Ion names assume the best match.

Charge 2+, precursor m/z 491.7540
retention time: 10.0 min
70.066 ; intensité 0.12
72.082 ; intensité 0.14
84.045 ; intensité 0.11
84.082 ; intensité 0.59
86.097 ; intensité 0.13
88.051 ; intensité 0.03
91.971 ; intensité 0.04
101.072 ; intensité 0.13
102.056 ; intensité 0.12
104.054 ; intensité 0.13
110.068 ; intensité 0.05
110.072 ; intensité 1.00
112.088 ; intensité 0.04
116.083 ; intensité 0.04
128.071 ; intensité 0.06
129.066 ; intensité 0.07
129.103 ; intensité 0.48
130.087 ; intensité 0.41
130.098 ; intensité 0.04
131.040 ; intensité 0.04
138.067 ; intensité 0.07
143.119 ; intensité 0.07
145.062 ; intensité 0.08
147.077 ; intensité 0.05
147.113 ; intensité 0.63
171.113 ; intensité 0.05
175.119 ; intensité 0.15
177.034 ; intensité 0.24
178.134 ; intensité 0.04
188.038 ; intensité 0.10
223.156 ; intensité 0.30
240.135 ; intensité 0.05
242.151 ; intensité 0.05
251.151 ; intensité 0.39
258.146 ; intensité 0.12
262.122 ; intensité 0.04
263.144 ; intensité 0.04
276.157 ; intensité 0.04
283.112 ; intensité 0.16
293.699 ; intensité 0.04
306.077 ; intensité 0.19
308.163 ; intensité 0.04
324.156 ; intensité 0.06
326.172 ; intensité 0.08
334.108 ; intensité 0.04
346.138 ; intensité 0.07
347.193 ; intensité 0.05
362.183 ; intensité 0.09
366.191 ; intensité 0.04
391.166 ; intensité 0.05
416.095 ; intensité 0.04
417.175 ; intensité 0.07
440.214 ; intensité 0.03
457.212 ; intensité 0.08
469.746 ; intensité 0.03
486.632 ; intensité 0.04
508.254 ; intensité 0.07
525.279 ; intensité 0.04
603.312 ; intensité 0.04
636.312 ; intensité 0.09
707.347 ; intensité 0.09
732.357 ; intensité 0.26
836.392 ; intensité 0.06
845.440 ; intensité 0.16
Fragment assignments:
ion	m/z
immonium H	110.07
y1	147.11
immonium K-NH3	84.08
y1-H2O	129.10
y1-NH3	130.09
b2	251.15
a2	223.16
y6	732.36
y7	845.44
immonium L/I	86.10
immonium Q	101.07
y2-H2O	258.15
immonium E	102.06
immonium E-H2O	84.05
b6	707.35
b3-H2O	362.18
b5	636.31
b4	508.25
b7	836.39
y3	347.19
y2	276.16
y5	603.31
Shortlist:
#1 HLEQQAEK (confidence 99%)
Modifications: none
Precursor error: +5.6 ppm
Backbone bonds with an ion: 7 of 7
Species: Homo sapiens
Precursor neutral mass: 981.493 Da
Order not fixed by the main ion series: none

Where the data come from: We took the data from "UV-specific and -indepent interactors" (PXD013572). Sample source (organism): Homo sapiens. Sample conditions: strain: U2OS Flp-In/T-REx; material: cells, chromatin-enriched fraction; treatment: UV-C irradiation; dose: 20 J/m2; time: 1 h after UV; medium: DMEM with 10% fetal bovine serum. The proteins had been digested by trypsin. Instrument and fragmentation method: Q Exactive, HCD.